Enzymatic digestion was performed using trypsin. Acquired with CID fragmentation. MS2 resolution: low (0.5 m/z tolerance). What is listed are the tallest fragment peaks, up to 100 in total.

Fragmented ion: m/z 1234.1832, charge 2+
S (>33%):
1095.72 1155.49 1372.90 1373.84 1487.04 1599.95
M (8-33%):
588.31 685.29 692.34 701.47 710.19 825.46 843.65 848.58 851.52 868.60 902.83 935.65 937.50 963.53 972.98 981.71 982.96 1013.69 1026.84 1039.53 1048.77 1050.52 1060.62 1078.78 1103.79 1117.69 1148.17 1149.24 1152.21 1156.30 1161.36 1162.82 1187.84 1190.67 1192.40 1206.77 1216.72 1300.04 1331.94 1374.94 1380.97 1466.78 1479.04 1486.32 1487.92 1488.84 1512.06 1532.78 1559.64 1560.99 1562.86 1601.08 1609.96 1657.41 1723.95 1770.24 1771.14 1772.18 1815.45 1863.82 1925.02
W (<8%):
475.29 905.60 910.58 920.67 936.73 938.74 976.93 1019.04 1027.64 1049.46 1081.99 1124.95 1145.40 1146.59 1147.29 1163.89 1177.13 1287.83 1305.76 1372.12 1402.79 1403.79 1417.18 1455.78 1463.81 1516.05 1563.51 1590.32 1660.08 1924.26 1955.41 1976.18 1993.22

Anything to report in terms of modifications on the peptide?
None to report.

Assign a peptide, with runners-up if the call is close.
ASPIGSGQGILNPLNLSFIIEQAK
Confidence: 99%

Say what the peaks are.
y4 475.29
y6 +II 701.47
y7 +F 848.58
y8 +S 935.65
y9 +L 1048.77
y10 +N 1162.82
y12 +PL 1372.90
y13 +N 1487.04
y14 +L 1599.95
y16 +GI 1770.24
y22^2+ 1155.49
b10 868.60
b11 +L 981.71
b12 +N 1095.72
b14 +PL 1305.76
b20 1993.22
b10-NH3 851.52
b14-H2O 1287.83
b15-NH3 1402.79
b16-NH3 1516.05
b20-NH3 1976.18
y8 isotope 936.73
y10 isotope 1163.89
y12 isotope 1373.84
b15-NH3 isotope 1403.79
y13 isotope 1487.92
y14 isotope 1601.08
y16 isotope 1771.14

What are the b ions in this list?
b10, b11, b12, b14 and b20.

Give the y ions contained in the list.
y4, y6, y7, y8, y9, y10, y12, y13, y14, y16 and y22.

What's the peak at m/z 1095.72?
m/z 1095.72 corresponds to b12, i.e. the first 12 residues (ASPIGSGQGILN), charge 1+.